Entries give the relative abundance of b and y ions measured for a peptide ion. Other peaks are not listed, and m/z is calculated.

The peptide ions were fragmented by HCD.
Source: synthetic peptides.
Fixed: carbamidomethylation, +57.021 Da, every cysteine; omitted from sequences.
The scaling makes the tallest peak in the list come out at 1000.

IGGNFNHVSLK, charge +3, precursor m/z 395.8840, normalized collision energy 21
147.113 , 37 <y1>
171.113 , 27 <b2>
228.134 , 2 <b3>
260.197 , 12 <y2>
292.182 , 4 <y5(2+)>
342.177 , 2 <b4>
347.229 , 41 <y3>
349.203 , 3 <y6(2+)>
370.677 , 3 <b7(2+)>
420.212 , 1 <b8(2+)>
422.737 , 22 <y7(2+)>
446.297 , 24 <y4>
463.728 , 3 <b9(2+)>
479.759 , 37 <y8(2+)>
489.246 , 1 <b5>
508.270 , 126 <y9(2+)>
520.270 , 5 <b10(2+)>
536.780 , 1000 <y10(2+)>
583.356 , 24 <y5>
697.399 , 34 <y6>
740.347 , 2 <b7>
844.468 , 22 <y7>
926.448 , 19 <b9>
958.510 , 2 <y8>

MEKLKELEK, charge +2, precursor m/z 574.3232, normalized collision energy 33
147.113 , 591 <y1>
261.090 , 395 <b2>
276.155 , 214 <y2>
380.234 , 16 <y6(2+)>
389.185 , 141 <b3>
389.239 , 279 <y3>
436.749 , 18 <b7(2+)>
444.282 , 672 <y7(2+)>
501.270 , 72 <b8(2+)>
502.269 , 378 <b4>
508.803 , 345 <y8(2+)>
518.282 , 383 <y4>
630.364 , 59 <b5>
646.377 , 739 <y5>
759.461 , 1000 <y6>
872.491 , 124 <b7>
887.556 , 837 <y7>
1001.534 , 233 <b8>
1016.599 , 342 <y8>

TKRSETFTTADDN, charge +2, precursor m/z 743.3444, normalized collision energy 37
133.061 , 1000 <y1>
230.150 , 46 <b2>
248.088 , 630 <y2>
352.190 , 69 <b6(2+)>
363.115 , 235 <y3>
386.251 , 162 <b3>
425.725 , 167 <b7(2+)>
434.152 , 119 <y4>
476.248 , 182 <b8(2+)>
526.772 , 159 <b9(2+)>
535.199 , 59 <y5>
562.291 , 72 <b10(2+)>
602.326 , 342 <b5>
619.804 , 137 <b11(2+)>
636.247 , 15 <y6>
677.318 , 80 <b12(2+)>
703.373 , 261 <b6>
850.442 , 516 <b7>
951.489 , 278 <b8>
1052.537 , 206 <b9>
1123.574 , 176 <b10>
1238.601 , 315 <b11>
1256.539 , 39 <y11>
1353.628 , 141 <b12>